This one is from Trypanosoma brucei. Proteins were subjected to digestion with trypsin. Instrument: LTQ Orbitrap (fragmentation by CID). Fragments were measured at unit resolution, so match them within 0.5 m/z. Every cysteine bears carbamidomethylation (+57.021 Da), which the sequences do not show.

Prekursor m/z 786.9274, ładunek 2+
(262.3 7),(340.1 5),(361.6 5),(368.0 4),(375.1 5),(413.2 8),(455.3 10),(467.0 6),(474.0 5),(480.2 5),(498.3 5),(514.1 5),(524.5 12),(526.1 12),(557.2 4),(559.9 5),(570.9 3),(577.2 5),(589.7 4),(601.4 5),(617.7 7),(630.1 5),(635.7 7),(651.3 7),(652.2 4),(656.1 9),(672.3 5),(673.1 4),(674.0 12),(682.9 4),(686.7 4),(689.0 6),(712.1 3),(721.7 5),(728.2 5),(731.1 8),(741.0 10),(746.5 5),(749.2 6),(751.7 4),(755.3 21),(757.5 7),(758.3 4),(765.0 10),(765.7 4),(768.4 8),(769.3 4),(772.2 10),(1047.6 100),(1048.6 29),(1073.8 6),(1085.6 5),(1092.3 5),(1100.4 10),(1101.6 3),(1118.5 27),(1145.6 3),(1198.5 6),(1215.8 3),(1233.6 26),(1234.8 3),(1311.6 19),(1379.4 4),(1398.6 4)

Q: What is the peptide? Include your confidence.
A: ILLDAPCTGSGIISR
How sure: confident

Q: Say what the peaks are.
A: [(262.3, "y2"), (375.1, "y3"), (1047.6, "y10"), (524.5, "y10^2+"), (1118.5, "y11"), (559.9, "y11^2+"), (1233.6, "y12"), (674.0, "y13^2+"), (340.1, "b3"), (455.3, "b4"), (526.1, "b5"), (1085.6, "b11"), (1198.5, "b12"), (1311.6, "b13"), (1398.6, "b14"), (672.3, "y7-NH3"), (1100.4, "y11-H2O"), (498.3, "a5"), (1048.6, "y10 13C"), (1234.8, "y12 13C")]

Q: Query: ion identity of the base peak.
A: You are looking at y10 at m/z 1047.6, which corresponds to the last 10 residues (PCTGSGIISR), charge 1+.

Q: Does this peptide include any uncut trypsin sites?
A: None.

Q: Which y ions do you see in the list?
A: y2, y3, y10, y11, y12 and y13.